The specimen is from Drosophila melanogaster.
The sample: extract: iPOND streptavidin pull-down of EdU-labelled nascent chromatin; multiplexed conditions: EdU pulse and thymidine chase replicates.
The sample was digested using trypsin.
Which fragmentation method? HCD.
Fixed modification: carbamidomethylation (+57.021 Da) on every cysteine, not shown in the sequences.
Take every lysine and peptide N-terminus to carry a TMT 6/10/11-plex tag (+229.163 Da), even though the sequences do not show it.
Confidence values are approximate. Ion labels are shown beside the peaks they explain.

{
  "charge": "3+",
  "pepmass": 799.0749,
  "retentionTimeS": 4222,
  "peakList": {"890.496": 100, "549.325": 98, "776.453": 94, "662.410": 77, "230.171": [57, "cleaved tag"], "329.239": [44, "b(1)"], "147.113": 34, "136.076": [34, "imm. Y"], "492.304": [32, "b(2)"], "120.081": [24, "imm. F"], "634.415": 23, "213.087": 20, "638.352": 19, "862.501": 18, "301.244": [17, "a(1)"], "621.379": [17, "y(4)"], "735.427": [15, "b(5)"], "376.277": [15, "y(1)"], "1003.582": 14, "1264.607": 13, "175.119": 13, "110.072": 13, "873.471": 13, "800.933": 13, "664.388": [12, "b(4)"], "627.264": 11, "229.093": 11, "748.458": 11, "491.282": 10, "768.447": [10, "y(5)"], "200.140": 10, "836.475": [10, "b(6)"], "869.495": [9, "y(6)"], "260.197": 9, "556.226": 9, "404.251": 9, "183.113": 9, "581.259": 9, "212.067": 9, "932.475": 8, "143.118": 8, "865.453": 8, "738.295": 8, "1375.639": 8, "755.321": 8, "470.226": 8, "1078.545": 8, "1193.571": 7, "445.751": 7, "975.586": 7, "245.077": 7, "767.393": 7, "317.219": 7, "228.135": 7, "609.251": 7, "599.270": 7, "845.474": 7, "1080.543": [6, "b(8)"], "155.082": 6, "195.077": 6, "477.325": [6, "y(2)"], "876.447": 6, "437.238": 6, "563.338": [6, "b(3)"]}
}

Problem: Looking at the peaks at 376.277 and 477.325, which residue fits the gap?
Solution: Gap: 101.048 | Match: threonine (T) | Residue mass: 101.048

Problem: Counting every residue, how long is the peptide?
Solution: 18 residues in total.

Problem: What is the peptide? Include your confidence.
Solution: VYATATEDM[+15.9949]DALTFGSTK (prob. 99%)

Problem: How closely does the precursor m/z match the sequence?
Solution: The deviation from the calculated m/z of 799.0750 is -0.1 ppm.

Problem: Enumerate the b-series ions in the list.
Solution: b1, b2, b3, b4, b5, b6 and b8.